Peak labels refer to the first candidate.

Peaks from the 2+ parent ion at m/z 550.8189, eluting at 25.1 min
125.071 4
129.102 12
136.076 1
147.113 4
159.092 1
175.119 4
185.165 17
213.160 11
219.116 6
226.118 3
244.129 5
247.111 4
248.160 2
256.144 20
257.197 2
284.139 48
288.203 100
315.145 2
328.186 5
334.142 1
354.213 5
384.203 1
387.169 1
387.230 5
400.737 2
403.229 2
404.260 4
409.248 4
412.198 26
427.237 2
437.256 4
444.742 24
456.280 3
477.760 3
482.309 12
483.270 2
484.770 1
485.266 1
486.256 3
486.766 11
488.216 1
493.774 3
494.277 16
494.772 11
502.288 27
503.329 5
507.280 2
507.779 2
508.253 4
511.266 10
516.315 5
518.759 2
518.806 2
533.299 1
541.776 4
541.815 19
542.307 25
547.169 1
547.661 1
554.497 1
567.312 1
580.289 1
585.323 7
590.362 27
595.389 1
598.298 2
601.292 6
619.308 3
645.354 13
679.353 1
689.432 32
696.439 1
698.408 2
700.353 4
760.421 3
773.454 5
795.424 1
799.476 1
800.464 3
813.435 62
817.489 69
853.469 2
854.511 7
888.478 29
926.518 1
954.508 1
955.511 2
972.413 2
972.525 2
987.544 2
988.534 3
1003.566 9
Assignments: 288.203 -> y2; 813.435 -> b7; 888.478 -> y7; 542.307 -> precursor-17^2; 444.742 -> y7^2; 541.815 -> precursor-18^2; 185.165 -> a2; 494.277 -> y8^2; 645.354 -> y5; 213.160 -> b2; 585.323 -> b5; 773.454 -> y6; 516.315 -> y4; 244.129 -> int DK; 387.230 -> y6^2; 328.186 -> b3; 175.119 -> y1; 456.280 -> b4; 486.256 -> int DKEI; 403.229 -> y3; 698.408 -> b6; 987.544 -> y8; 567.312 -> b5-18; 926.518 -> b8; 795.424 -> b7-18
Peptide call: IVDKEIDIR
Conf.: secure, 99%
Modifications: none
Molecular formula: C48H85N13O16
Observed mass: 1099.623 Da

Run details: Sample details: run type: standard. Ions fragmented via HCD. Sample: chemically synthesised peptides.